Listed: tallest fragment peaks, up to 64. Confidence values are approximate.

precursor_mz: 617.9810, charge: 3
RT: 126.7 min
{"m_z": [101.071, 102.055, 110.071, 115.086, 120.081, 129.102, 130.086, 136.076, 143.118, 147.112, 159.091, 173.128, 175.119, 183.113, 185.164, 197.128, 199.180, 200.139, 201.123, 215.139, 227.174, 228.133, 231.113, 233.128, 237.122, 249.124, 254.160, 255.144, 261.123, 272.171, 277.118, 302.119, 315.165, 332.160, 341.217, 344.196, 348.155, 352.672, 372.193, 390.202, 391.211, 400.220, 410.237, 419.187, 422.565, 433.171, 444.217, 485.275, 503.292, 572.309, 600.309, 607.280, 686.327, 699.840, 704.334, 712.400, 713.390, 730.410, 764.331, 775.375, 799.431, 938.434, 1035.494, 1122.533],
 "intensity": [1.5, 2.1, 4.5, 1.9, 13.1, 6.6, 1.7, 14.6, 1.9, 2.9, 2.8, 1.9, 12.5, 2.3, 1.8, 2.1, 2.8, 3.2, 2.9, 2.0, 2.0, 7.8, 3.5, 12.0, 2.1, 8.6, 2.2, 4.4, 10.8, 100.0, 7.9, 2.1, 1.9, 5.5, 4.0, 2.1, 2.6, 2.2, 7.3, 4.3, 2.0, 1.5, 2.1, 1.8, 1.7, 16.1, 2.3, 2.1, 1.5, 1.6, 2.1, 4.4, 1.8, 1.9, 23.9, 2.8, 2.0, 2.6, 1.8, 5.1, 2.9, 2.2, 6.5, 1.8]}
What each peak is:
y1 +R: 175.119
y2 +P: 272.171
y4 +GD: 444.217
y5 +Y: 607.280
y6 +P: 704.334
y6++: 352.672
y7 +A: 775.375
y8 +Y: 938.434
y9 +P: 1035.494
y10 +S: 1122.533
b2 +EF: 277.118
b3 +I: 390.202
b4 +L: 503.292
b6 +NI: 730.410
y2-H2O: 254.160
y2-NH3: 255.144
y6-H2O: 686.327
b3-H2O: 372.193
b4-H2O: 485.275
b5-NH3: 600.309
b6-H2O: 712.400
b6-NH3: 713.390
b7-H2O: 799.431
a1: 102.055
a2: 249.124
internal-IS-CO: 173.128
internal-IS-H2O: 183.113
internal-IL-CO: 199.180
internal-LN-CO: 200.139
internal-IS: 201.123
internal-IL: 227.174
internal-LN: 228.133
internal-PY-CO: 233.128
internal-PY: 261.123
internal-NIS: 315.165
internal-PYA: 332.160
internal-ILN: 341.217
internal-SPY: 348.155
internal-PYGD: 433.171
immonium F: 120.081
immonium Y: 136.076
Possible identities:
#1 EFILNISPYAPYGDPR (very strong)
Mass error: +0.5 ppm
Share of listed intensity explained: 86%
Bond coverage: 12 of 15
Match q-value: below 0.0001
Observed mass: 1850.921 Da

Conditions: Source species: Mus musculus. The peptides result from digestion with trypsin.